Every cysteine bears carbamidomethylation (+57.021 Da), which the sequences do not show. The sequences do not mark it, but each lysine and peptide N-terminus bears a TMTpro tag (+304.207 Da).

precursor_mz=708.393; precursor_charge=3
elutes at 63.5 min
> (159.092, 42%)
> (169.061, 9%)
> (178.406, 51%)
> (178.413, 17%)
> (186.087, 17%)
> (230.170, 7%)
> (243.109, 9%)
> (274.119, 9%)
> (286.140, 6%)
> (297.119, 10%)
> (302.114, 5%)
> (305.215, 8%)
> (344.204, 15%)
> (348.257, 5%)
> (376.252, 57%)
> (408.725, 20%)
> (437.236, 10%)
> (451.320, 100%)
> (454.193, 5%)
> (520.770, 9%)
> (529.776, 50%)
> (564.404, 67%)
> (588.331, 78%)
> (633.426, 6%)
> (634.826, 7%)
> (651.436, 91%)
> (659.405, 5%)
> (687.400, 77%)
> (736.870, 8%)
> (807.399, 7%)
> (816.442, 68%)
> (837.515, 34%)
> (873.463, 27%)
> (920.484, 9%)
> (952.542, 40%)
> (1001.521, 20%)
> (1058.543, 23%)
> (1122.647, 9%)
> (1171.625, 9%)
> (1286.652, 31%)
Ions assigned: y1 +K at 451.32 | y2 +L at 564.40 | y3 +S at 651.44 | y4 +W at 837.52 | y5 +D at 952.54 | y7 +GL at 1122.65 | b1 +A at 376.25 | b3 +PD at 588.33 | b4 +V at 687.40 | b5 +E at 816.44 | b6 +G at 873.46 | b7 +Q at 1001.52 | b8 +G at 1058.54 | b9 +L at 1171.63 | b10 +D at 1286.65 | y3-18 at 633.43 | a1 at 348.26 | a4 at 659.41 | GQ internal at 186.09 | GQG internal at 243.11 | WS internal at 274.12 | VEG internal at 286.14 | DW internal at 302.11 | imm. W at 159.09 | intact tag at 305.22
Candidate sequences:
  APDVEGQGLDWSLK: 99%
PTMs: only the fixed ones; Monoisotopic mass: 2122.1556 Da; Matched intensity: 78%; Bonds covered: 12 of 13; Neutral mass: 2122.157 Da; Order taken from the database: P2-D3

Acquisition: The sample comes from Homo sapiens. Sample conditions: strain: HCT116; material: cell lysate; extract: soluble fraction after 48-58 °C heat gradient; multiplexed treatments: water control, O-acetyl-ADP-ribose, ADP-ribose, nicotinamide, NAD, AMP (1 mM each). The digesting enzyme was trypsin. How were the spectra acquired? On Orbitrap Fusion Lumos, using HCD.